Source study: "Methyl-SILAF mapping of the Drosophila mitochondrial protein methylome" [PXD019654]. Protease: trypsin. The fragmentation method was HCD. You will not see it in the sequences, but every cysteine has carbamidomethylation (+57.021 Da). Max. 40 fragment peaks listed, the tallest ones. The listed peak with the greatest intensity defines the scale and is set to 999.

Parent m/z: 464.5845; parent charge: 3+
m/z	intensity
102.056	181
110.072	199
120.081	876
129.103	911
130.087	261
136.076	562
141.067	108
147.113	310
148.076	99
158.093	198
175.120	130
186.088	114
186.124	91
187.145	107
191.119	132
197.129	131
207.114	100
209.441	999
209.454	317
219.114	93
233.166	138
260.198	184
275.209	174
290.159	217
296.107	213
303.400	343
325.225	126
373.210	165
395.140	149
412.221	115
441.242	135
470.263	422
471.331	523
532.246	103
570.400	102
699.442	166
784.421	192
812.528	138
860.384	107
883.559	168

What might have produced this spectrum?
NACYALEVPVKK
Posterior probability: 99%
Runners-up: nothing close

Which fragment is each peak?
immonium E (102.056), y(1)-H2O (129.103), y(1)-NH3 (130.087), immonium Y (136.076), y(1) (147.113), a(2) (158.093), b(2) (186.088), y(2) (275.209), internal PVK (325.225), internal ACY (395.140), y(4) (471.331), y(5) (570.400), y(6) (699.442), y(7) (812.528), y(8) (883.559)
Likely also present: YKEYEFIPGKEPPEK [z=4] - y(3) (373.210), y(4) (470.263), y(7) (784.421), b(6) (860.384)